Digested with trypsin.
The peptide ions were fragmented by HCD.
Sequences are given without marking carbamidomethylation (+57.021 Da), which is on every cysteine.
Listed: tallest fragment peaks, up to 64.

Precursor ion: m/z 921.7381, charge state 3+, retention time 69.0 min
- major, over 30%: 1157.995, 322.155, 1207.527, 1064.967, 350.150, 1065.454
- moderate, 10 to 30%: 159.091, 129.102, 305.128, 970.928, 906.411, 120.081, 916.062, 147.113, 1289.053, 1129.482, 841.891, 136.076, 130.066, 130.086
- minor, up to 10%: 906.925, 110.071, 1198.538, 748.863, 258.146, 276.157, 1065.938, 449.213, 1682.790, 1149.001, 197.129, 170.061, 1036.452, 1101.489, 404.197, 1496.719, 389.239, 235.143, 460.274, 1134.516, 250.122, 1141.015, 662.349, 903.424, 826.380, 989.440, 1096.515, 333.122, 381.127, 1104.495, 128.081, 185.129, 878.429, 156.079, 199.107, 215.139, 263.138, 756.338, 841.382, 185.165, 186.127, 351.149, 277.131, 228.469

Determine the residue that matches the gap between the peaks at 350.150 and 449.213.
Subtraction gives 99.063, which matches the residue mass of valine (V) (99.068).

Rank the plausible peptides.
{"WYVGEGMEEGEFSEAREDMAALEK": "99%"}

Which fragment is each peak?
imm. F 120.081, y1-H2O 129.102, y2-NH3²⁺ 130.066, y1-NH3 130.086, imm. Y 136.076, y1 147.113, imm. W 159.091, int(AL) 185.129, int(YV-CO) 235.143, y2-H2O 258.146, int(YV) 263.138, y2 276.157, a2 322.155, b2 350.150, y3 389.239, b3 449.213, y4 460.274, y6 662.349, y13²⁺ 748.863, y15²⁺ 841.891, y8 906.411, p-NH3³⁺ 916.062, y17²⁺ 970.928, y18²⁺ 1036.452, y19²⁺ 1064.967, y20²⁺ 1129.482, y21-H2O²⁺ 1149.001, y21²⁺ 1157.995, y22-H2O²⁺ 1198.538, y22²⁺ 1207.527, y23²⁺ 1289.053, y13 1496.719, y15 1682.790

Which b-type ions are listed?
b2 and b3.

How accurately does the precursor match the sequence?
Calculated m/z 921.7353 implies an error of +3.1 ppm.

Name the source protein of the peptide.
Tubulin alpha-1A chain (TUBA1A, Q71U36, Homo sapiens), residues 407 to 430; number of other genes with the same peptide: 4.

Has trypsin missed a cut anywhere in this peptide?
1; cleavage was missed after R16.